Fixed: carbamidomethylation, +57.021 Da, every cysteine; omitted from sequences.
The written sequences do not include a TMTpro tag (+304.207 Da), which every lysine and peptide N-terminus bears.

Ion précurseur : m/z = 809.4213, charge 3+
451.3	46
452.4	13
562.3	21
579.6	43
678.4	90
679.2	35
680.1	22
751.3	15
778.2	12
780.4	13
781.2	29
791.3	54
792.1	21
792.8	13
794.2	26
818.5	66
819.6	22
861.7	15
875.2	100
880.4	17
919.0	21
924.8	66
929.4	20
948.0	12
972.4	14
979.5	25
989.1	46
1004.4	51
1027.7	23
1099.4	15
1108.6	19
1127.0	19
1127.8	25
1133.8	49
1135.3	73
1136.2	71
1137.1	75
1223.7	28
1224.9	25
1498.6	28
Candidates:
  DIAFEVEDCDHIVQK	0.99
Mods: only the fixed ones; Chemical formula: C94[13C]14H170N22[15N]4O34S; Error: -1.0 ppm; Matched intensity: 54%; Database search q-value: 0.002; Species: Mus musculus; Neutral mass: 2425.242 Da; Order not fixed by the main ion series: I2-F4, C9-D10
Peak identities: 451.3 = y1, 452.4 = y1 isotope, 562.3 = y2-NH3, 579.6 = y2, 678.4 = y3, 679.2 = y3 isotope, 751.3 = b4, 791.3 = y4, 818.5 = b11^2+, 875.2 = b12^2+, 880.4 = b5, 924.8 = b13^2+, 979.5 = b6, 1004.4 = y14^2+, 1108.6 = b7, 1223.7 = b8, 1224.9 = b8 isotope, 1498.6 = b10

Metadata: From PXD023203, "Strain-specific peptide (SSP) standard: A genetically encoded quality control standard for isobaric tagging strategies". Source species: Mus musculus. Experimental condition: material: liver; mixed channels: liver from 8 mouse strains (129S1/SvImJ, A/J, C57BL/6J, CAST/EiJ, NOD/ShiLtJ, NZO/HlLtJ, PWK/PhJ, WSB/EiJ). Proteolytic enzyme: trypsin. Spectra were recorded on Orbitrap Eclipse using CID fragmentation. Fragments were measured at unit resolution, so match them within 0.5 m/z.